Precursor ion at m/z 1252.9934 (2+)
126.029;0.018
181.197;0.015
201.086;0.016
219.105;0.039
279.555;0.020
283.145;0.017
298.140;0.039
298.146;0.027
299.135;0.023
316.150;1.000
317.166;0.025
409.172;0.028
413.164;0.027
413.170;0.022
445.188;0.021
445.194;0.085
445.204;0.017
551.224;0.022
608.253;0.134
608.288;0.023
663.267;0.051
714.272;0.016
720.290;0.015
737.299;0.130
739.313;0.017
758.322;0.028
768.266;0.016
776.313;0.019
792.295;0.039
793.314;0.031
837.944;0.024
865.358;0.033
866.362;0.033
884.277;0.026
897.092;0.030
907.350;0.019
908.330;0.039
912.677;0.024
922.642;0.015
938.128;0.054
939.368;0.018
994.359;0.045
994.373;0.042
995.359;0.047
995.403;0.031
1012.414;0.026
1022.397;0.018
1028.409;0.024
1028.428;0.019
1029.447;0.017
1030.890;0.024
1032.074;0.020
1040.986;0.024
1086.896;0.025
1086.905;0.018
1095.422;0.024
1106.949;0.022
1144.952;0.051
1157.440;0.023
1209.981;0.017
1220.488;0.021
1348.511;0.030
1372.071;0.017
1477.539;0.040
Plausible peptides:
- PEGESYEDSPQEEYQEYEPEA (0.99)
PTMs: none; Formula: C107H145N23O47; Theoretical neutral mass: 2503.9663 Da; Explained intensity: 61%; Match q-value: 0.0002; Source protein: Beta-synuclein (Sncb, Q91ZZ3); Position in protein: 113-133; Species: Mus musculus; Measured neutral mass: 2503.972 Da; Order not fixed by the main ion series: P1-E4, S5-Y6, D8-S9, P10-E12, P19-A21
Interpreted peaks:
126.029;0.018 = ?
181.197;0.015 = ?
201.086;0.016 = y2-H2O
219.105;0.039 = ?
279.555;0.020 = ?
283.145;0.017 = ?
298.140;0.039 = y3-H2O
298.146;0.027 = ?
299.135;0.023 = ?
316.150;1.000 = y3
317.166;0.025 = ?
409.172;0.028 = ?
413.164;0.027 = b4
413.170;0.022 = ?
445.188;0.021 = ?
445.194;0.085 = y4
445.204;0.017 = ?
551.224;0.022 = ?
608.253;0.134 = y5
608.288;0.023 = ?
663.267;0.051 = b6
714.272;0.016 = ?
720.290;0.015 = ?
737.299;0.130 = y6
739.313;0.017 = ?
758.322;0.028 = ?
768.266;0.016 = ?
776.313;0.019 = ?
792.295;0.039 = b7
793.314;0.031 = ?
837.944;0.024 = ?
865.358;0.033 = y7
866.362;0.033 = y7 isotope
884.277;0.026 = ?
897.092;0.030 = ?
907.350;0.019 = ?
908.330;0.039 = ?
912.677;0.024 = ?
922.642;0.015 = ?
938.128;0.054 = ?
939.368;0.018 = ?
994.359;0.045 = b9
994.373;0.042 = ?
995.359;0.047 = b9 isotope
995.403;0.031 = ?
1012.414;0.026 = ?
1022.397;0.018 = ?
1028.409;0.024 = ?
1028.428;0.019 = y8
1029.447;0.017 = ?
1030.890;0.024 = ?
1032.074;0.020 = ?
1040.986;0.024 = ?
1086.896;0.025 = ?
1086.905;0.018 = ?
1095.422;0.024 = ?
1106.949;0.022 = ?
1144.952;0.051 = ?
1157.440;0.023 = ?
1209.981;0.017 = ?
1220.488;0.021 = ?
1348.511;0.030 = b12
1372.071;0.017 = ?
1477.539;0.040 = b13

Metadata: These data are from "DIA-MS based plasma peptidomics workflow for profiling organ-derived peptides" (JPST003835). The sample was prepared from Mus musculus. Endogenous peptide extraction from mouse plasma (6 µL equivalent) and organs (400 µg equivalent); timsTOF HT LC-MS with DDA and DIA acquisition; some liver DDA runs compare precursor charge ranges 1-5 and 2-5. Sample conditions: material: cerebellum; extract: endogenous peptide extract. Note that the peptides were measured with no protease digestion. Instrument | timsTOF HT.